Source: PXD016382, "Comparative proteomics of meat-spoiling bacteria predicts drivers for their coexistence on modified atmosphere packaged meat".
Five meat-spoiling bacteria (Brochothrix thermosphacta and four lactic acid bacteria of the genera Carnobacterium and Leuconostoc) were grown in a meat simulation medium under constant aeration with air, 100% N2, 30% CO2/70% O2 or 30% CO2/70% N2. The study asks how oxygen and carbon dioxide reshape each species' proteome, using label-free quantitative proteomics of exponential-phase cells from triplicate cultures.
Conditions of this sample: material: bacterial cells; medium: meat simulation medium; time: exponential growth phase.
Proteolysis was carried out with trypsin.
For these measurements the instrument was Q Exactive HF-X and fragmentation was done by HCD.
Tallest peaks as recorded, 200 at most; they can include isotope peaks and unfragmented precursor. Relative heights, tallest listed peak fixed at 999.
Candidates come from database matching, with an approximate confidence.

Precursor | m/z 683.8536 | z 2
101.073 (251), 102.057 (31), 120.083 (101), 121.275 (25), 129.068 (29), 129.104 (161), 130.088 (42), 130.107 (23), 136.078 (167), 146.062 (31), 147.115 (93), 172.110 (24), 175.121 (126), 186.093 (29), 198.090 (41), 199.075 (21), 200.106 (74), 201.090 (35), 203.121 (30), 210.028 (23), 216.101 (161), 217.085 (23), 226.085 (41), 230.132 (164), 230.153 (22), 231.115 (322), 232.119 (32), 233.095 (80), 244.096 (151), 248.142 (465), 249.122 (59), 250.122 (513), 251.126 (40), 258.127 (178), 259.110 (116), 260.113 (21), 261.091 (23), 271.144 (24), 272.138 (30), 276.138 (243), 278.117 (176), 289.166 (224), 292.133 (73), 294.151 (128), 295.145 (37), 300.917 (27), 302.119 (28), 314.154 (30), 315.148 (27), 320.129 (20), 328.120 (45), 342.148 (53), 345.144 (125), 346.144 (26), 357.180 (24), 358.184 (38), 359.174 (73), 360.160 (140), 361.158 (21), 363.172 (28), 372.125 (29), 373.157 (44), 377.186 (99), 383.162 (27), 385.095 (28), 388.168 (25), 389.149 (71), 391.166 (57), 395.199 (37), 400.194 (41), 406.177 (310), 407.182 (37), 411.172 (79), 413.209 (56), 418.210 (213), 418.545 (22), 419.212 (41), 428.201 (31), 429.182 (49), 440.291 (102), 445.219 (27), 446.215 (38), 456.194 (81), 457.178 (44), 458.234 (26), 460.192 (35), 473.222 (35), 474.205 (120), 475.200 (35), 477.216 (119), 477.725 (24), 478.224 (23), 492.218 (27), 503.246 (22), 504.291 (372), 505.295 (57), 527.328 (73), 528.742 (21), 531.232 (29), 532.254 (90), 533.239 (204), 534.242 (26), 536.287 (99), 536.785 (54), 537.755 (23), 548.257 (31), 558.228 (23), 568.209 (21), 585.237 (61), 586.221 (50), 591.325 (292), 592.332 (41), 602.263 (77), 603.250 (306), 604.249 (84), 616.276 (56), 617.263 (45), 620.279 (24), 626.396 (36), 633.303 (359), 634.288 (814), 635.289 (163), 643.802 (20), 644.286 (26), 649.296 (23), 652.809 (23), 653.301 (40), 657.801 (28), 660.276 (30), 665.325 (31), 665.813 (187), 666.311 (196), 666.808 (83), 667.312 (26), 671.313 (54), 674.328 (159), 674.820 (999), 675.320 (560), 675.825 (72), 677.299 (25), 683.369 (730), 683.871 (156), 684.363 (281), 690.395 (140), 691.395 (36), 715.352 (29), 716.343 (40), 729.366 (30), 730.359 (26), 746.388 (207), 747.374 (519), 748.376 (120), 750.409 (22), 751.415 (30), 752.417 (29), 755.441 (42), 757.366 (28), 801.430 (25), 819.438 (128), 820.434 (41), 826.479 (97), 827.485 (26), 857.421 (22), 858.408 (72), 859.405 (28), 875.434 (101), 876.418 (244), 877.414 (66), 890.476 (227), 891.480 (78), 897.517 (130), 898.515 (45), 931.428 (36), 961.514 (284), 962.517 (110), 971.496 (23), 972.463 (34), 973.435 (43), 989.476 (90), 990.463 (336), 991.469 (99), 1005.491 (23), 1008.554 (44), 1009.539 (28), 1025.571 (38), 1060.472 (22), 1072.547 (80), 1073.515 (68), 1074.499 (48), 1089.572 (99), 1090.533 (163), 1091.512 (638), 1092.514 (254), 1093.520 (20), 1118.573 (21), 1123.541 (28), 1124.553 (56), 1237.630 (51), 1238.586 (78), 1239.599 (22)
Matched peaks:
y1 +K: 147.115
y2 +M(+15.99): 294.151
y4 +PI: 504.291
y5 +S: 591.325
y6 +V: 690.395
y7 +E: 819.438
y8 +A: 890.476
y9 +A: 961.514
y10 +Q: 1089.572
b2 +NY: 278.117
b3 +Q: 406.177
b4 +A: 477.216
b5 +A: 548.257
b6 +E: 677.299
y1-18: 129.104
y1-17: 130.088
y2-64: 230.153
y4-64: 440.291
y5-64: 527.328
y6-64: 626.396
y7-64: 755.441
y7-18: 801.430
y8-64: 826.479
y9-64: 897.517
y10-64: 1025.571
y10-17: 1072.547
y10-18^2+: 536.287
b2-17: 261.091
b3-18: 388.168
b3-17: 389.149
b4-17: 460.192
b5-17: 531.232
b6-17: 660.276
a2: 250.122
int. QAA: 271.144
int. PIM(+15.99): 358.184
int. YQA: 363.172
int. EVSP: 413.209
int. SPIM(+15.99): 445.219
imm. Q: 101.073
imm. E: 102.057
imm. Y: 136.078
y1-18 isotope: 130.107
a2 isotope: 251.126
b3 isotope: 407.182
y4 isotope: 505.295
y10-18^2+ isotope: 536.785
y5 isotope: 592.332
y6 isotope: 691.395
y7 isotope: 820.434
y8-64 isotope: 827.485
y8 isotope: 891.480
y9-64 isotope: 898.515
y9 isotope: 962.517
Proposed peptides:
* NYQAAEVSPIM(+15.99)K [very likely]
Precursor mass error: +24.0 ppm
Intensity explained: 26%
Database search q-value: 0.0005
Protein: Cold-shock protein (KII88_01060, A0AB35FXI5)
Location: 58-69
Protein's organism: Leuconostoc gelidum